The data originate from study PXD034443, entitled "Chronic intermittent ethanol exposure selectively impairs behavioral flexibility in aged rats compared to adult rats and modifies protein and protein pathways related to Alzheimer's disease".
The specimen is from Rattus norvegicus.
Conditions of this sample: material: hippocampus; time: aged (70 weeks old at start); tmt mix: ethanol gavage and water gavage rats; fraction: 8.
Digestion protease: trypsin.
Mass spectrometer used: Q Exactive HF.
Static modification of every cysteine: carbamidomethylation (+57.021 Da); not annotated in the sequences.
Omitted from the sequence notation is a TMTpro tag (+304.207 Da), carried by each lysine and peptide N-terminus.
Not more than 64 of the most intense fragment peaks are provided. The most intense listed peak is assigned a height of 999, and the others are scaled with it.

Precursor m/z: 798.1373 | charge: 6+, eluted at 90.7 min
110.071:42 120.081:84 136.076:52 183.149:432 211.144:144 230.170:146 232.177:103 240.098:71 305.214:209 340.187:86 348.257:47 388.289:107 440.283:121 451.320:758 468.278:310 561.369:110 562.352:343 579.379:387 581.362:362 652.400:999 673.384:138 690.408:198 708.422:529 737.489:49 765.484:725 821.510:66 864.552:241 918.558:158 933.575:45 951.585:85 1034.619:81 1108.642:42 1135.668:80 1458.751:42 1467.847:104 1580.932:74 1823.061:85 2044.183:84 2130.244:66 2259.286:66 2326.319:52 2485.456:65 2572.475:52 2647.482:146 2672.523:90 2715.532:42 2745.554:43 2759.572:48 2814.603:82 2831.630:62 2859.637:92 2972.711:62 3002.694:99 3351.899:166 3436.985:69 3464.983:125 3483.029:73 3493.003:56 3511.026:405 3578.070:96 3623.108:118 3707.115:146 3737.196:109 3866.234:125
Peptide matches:
#1 YIAIVSTTVETKEPEKEIRPALELLEPIEQK, confident, 99%
Chemical formula: C193[13C]28H368N42[15N]8O64
Error: +0.4 ppm
Matched intensity: 74%
Backbone bonds with an ion: 15 of 30
From protein: Rab GDP dissociation inhibitor beta (Gdi2, P50399)
Position in protein: 349-379
Order taken from the database: T7-E13, P14-E17, I18-E23
Peak assignments:
- 451.320: y1
- 579.379: y2
- 708.422: y3
- 821.510: y4
- 918.558: y5
- 468.278: b1
- 581.362: b2
- 652.400: b3
- 765.484: b4
- 864.552: b5
- 951.585: b6
- 2044.183: b13
- 2831.630: b17
- 3511.026: b23
- 3737.196: b25
- 3866.234: b26
- 561.369: y2-H2O
- 562.352: y2-NH3
- 690.408: y3-H2O
- 1823.061: y13-NH3
- 933.575: b6-H2O
- 1034.619: b7-H2O
- 1135.668: b8-H2O
- 2814.603: b17-NH3
- 3493.003: b23-H2O
- 440.283: a1
- 737.489: a4
- 3483.029: a23
- 183.149: internal PI-CO
- 211.144: internal PI
- 340.187: internal LEP
- 136.076: immonium Y
- 305.214: tag ion